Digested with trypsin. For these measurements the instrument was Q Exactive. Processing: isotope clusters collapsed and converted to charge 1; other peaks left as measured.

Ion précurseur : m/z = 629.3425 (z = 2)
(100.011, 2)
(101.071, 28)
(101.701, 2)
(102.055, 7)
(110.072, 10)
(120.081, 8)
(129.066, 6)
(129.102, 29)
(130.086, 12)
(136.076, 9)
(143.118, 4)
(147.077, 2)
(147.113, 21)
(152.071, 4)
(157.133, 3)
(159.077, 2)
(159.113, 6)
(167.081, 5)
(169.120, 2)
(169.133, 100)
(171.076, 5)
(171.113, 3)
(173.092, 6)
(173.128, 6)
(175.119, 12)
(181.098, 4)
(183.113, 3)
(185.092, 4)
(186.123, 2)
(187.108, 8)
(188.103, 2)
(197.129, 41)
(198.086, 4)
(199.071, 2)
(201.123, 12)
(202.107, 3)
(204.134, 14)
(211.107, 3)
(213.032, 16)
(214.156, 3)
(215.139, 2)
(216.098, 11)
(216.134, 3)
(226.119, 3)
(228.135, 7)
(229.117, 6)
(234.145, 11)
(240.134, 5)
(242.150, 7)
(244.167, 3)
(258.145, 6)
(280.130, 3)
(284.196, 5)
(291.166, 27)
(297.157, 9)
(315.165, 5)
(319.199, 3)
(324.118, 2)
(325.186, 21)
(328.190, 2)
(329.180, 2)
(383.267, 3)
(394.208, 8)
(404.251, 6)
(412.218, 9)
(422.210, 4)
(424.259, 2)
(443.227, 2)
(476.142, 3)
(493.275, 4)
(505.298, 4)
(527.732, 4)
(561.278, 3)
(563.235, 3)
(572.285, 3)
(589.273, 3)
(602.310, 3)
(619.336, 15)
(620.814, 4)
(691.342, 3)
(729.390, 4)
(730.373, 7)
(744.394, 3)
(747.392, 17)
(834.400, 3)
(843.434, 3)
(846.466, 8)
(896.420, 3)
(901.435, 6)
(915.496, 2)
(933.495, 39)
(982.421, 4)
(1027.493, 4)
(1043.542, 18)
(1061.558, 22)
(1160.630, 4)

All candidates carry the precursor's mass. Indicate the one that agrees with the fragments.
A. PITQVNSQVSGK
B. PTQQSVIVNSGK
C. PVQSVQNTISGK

C. How many b and y ions does each candidate match? 4 for A, 4 for B and 14 for C.

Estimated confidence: very strong
Matched peaks:
mz,ion
101.071,imm Q
129.102,y1-H2O+
130.086,y1-NH3+
147.113,y1+
169.133,a2+
173.128,IS-CO internal
183.113,IS-H2O internal
186.123,y2-H2O+
187.108,y2-NH3+
188.103,QS-CO internal
197.129,b2+
198.086,QS-H2O internal
201.123,IS internal
204.134,y2+
215.139,TI internal
216.098,QS internal
228.135,VQ internal
240.134,ISG-H2O internal
258.145,ISG internal
291.166,y3+
297.157,VQS-H2O internal
315.165,VQS internal
325.186,b3+
329.180,NTI internal
394.208,b4-H2O+
404.251,y4+
412.218,b4+
443.227,QSVQ internal
493.275,b5-H2O+
505.298,y5+
602.310,y6-NH3+
619.336,y6+
729.390,y7-H2O+
730.373,y7-NH3+
747.392,y7+
846.466,y8+
915.496,y9-H2O+
933.495,y9+
1043.542,y10-H2O+
1061.558,y10+
1160.630,y11+